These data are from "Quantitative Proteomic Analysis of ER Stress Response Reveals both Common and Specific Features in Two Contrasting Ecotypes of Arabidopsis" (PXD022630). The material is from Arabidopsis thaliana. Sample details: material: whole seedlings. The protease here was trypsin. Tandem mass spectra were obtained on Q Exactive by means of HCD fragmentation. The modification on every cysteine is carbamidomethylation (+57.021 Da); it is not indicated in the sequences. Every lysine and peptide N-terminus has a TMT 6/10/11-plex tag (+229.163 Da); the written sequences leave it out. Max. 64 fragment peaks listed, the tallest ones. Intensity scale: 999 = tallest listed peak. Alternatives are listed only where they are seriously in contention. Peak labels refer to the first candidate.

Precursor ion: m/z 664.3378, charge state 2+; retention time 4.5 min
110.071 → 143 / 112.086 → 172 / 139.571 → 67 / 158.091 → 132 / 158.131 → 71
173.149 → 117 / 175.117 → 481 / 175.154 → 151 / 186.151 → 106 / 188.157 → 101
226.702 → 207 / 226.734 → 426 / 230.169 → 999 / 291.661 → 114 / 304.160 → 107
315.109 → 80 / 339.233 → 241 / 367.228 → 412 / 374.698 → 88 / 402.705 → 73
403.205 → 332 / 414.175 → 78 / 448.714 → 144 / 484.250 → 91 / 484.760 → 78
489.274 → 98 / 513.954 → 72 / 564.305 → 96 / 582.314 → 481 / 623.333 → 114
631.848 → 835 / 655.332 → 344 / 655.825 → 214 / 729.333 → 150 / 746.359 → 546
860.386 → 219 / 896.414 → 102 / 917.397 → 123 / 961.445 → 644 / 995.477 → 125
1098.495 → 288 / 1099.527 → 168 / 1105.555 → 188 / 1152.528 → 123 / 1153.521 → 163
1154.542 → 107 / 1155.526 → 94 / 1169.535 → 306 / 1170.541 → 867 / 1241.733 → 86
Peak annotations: 175.117 [y1], 489.274 [y5], 746.359 [y7], 860.386 [y8], 961.445 [y9], 367.228 [b1], 582.314 [b3], 896.414 [b6], 448.714 [b6++], 995.477 [b7], 158.091 [y1-NH3], 729.333 [y7-NH3], 564.305 [b3-H2O], 339.233 [a1], 655.332 [precursor-H2O++], 655.825 [precursor-NH3++], 315.109 [int(PCG)], 414.175 [int(PCGV)], 110.071 [immonium H], 112.086 [immonium R-NH3], 230.169 [tag ion]
Sequence: HTNPCGVASR (prob. 99%)
Mods: only the fixed ones | Molecular formula: C51[13C]4H91N18[15N]O17S | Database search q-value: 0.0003 | Observed mass: 1326.661 Da | Order not fixed by the main ion series: P4-C5, A8-S9